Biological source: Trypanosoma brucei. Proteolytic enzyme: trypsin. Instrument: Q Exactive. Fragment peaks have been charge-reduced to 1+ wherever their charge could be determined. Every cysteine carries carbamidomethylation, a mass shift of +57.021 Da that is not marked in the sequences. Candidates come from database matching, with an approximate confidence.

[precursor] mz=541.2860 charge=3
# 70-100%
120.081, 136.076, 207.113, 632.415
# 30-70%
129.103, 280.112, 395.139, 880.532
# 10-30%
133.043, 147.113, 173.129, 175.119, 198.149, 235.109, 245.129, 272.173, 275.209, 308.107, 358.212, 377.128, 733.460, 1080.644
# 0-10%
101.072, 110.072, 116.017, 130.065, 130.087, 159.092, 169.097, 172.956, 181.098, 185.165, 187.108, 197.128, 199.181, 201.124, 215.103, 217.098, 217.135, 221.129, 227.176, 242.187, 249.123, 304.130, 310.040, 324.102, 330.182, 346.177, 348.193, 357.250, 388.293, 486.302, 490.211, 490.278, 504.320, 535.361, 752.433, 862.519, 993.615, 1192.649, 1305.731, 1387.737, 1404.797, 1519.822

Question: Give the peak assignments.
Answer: 147.113 [y1], 275.209 [y2], 388.293 [y3], 535.361 [y4], 632.415 [y5], 733.460 [y6], 880.532 [y7], 993.615 [y8], 1080.644 [y9], 1387.737 [y11], 235.109 [b2], 395.139 [b3], 129.103 [y1-H2O], 130.087 [y1-NH3], 862.519 [y7-H2O], 217.098 [b2-H2O], 377.128 [b3-H2O], 207.113 [a2], 173.129 [internal SI-CO], 201.124 [internal SI], 217.135 [internal PF-CO], 221.129 [internal FT-CO], 242.187 [internal LK], 245.129 [internal PF], 249.123 [internal FT], 280.112 [internal CF-CO], 308.107 [internal CF], 324.102 [internal YC], 330.182 [internal FSI-H2O], 346.177 [internal FTP], 348.193 [internal FSI], 358.212 [internal PFL], 120.081 [Imm-F], 133.043 [Imm-C(cam)], 136.076 [Imm-Y]

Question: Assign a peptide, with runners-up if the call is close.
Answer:
* AYCFSIFTPFLKK: high

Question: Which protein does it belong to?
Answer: Nodulin-like domain-containing protein (Tb03.26J7.120, Q580N5), residues 17 to 29.

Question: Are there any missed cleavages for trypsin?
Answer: The enzyme failed to cut after K12, giving a count of 1.

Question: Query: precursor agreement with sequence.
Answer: Calculation gives m/z 541.2864, hence an error of -0.8 ppm.